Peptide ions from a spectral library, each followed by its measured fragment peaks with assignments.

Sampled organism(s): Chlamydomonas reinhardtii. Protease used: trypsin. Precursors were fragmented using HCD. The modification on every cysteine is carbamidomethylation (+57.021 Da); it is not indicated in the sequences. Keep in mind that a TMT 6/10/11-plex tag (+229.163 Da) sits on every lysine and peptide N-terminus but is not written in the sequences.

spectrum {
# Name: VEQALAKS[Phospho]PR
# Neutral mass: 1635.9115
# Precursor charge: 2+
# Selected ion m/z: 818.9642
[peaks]
110.071,26
112.087,41 <imm. R-NH3>
173.149,11
175.118,73 <y1>
188.159,11
230.169,217 <tag ion>
248.179,56
255.144,10 <y2-NH3>
272.170,197 <y2>
301.242,58 <a1>
329.237,75 <b1>
341.191,12 <y3-H3PO4>
376.274,16
388.236,11
458.279,51 <b2>
586.338,45 <b3>
587.425,10
599.880,11 <b7^2+>
657.373,45 <b4>
682.914,27 <b9-H3PO4^2+>
691.410,11
691.917,16
698.448,13 <y4-H3PO4>
739.956,46
748.959,60
755.972,31
760.965,35
761.457,148
769.479,30 <y5-H3PO4>
769.912,19
769.971,999 <prec-H3PO4^2+>
770.462,82 <b5>
778.976,236
841.494,33 <b6>
882.570,11 <y6-H3PO4>
953.609,15 <y7-H3PO4>
954.592,10
954.870,12
1081.659,15 <y8-H3PO4>
1210.701,74 <y9-H3PO4>
1267.771,93 <b8-H3PO4>
1309.766,16
1364.802,12
1380.811,34
1381.810,108
1384.820,48
1399.828,15
}
Probability correct: 99%

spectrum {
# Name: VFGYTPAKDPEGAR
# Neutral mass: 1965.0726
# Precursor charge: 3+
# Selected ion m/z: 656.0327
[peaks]
110.071,24
112.086,82 <imm. R-NH3>
115.086,41
116.070,25
120.080,46 <imm. F>
136.075,108 <imm. Y>
158.091,91 <y1-NH3>
173.149,43
175.118,324 <y1>
175.155,24
176.159,30
181.107,22
187.070,26 <internal EG>
188.158,35
190.053,37
227.101,23 <internal PE>
230.159,38
230.169,518 <tag ion>
248.180,124
285.165,22 <y3-H2O>
286.149,22 <y3-NH3>
300.685,33
301.243,177 <a1>
303.176,205 <y3>
329.237,220 <b1>
345.196,30
355.160,22 <internal PEGA>
366.453,25
376.274,92
433.295,33
476.306,80 <b2>
488.280,22
512.243,30 <y5-NH3>
529.271,999 <y5>
533.327,90 <b3>
546.380,24
573.308,31
585.828,27
601.666,23
607.342,119
641.379,117 <internal PAKD>
649.648,22
668.393,35 <a4>
696.391,88 <b4>
697.396,93
719.409,189 <b9^2+>
719.909,236 <b9^2+ isotope>
742.433,25
769.439,27 <a5>
772.401,42
797.437,43 <b5>
803.420,27
895.971,23
905.482,42
933.380,25
951.386,25
1015.524,25
1109.580,32
1110.588,34
1153.867,24
1169.652,32 <y9>
1280.687,31
1281.688,31
1283.691,35
}
Probability correct: 99%